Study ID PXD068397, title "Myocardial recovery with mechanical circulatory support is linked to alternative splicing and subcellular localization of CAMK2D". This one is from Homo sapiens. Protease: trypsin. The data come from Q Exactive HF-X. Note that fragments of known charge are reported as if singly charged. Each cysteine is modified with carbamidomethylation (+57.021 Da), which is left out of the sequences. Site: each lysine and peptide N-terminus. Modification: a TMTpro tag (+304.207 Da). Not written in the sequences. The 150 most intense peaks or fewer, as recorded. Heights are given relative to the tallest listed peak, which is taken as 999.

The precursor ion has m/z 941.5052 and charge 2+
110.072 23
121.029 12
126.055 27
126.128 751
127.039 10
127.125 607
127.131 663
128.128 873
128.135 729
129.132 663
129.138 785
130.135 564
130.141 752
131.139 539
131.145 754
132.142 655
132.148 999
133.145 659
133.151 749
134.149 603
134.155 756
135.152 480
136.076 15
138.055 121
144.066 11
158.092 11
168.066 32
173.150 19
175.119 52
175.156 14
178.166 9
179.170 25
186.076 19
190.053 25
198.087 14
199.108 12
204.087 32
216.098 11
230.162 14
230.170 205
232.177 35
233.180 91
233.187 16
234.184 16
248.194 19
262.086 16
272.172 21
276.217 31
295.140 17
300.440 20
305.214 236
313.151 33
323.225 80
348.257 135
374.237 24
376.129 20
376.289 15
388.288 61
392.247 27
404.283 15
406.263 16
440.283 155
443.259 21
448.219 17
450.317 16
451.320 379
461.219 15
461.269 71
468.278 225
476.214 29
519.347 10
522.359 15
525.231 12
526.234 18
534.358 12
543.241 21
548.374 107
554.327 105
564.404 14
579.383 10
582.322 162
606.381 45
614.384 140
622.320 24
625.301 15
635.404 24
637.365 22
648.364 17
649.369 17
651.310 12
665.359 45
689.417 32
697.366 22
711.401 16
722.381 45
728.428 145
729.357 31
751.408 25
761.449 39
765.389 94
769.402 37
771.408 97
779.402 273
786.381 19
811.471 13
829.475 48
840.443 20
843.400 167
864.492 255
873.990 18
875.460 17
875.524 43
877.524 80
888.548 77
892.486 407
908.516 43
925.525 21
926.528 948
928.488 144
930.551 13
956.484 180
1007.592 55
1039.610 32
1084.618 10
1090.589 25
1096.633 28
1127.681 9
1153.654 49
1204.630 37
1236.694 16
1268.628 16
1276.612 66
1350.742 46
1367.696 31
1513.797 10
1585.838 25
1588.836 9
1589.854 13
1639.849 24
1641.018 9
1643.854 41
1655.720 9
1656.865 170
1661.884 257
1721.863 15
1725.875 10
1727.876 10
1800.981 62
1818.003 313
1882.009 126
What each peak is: y1+ (451.320), y2+ (614.384), y3+ (728.428), y4+ (829.475), y5+ (926.528), y6+ (1039.610), y7+ (1096.633), y8+ (1153.654), b1+ (468.278), b2+ (582.322), b3+ (729.357), b4+ (786.381), b5+ (843.400), b6+ (956.484), b9+ (1268.628), y3-NH3+ (711.401), y4-H2O+ (811.471), y5-H2O+ (908.516), y9-CH4SO+ (1236.694), y10-CH4SO+ (1350.742), b3-CH4SO+ (665.359), b4-CH4SO+ (722.381), b5-CH4SO+ (779.402), b6-CH4SO+ (892.486), b8-CH4SO+ (1090.589), b9-CH4SO+ (1204.630), b10-CH4SO+ (1367.696), a1+ (440.283), a2+ (554.327), a6+ (928.488), precursor+ (1882.009), internal M(ox)GG (262.086), internal PTN-H2O (295.140), internal PTN (313.151), internal NM(ox)GG (376.129), internal PTNY (476.214), imm. Y (136.076), whole tag (305.214), tag reporter (126.128), tag reporter (127.125), tag reporter (127.131), tag reporter (128.128), tag reporter (128.135), tag reporter (129.132), tag reporter (129.138), tag reporter (130.135), tag reporter (130.141), tag reporter (131.139), tag reporter (131.145), tag reporter (132.142), tag reporter (132.148), tag reporter (133.145), tag reporter (133.151), tag reporter (134.149), tag reporter (134.155), tag reporter (135.152)
What it could be:
#1 YNM(ox)GGIPTNYK: 99%
Formula: C72[13C]14H134N16[15N]4O24S; Calculated monoisotopic mass: 1880.9952 Da; Bond coverage: 10 of 10; Protein: Succinate dehydrogenase [ubiquinone] flavoprotein subunit, mitochondrial (SDHA, P31040); Neutral mass: 1880.996 Da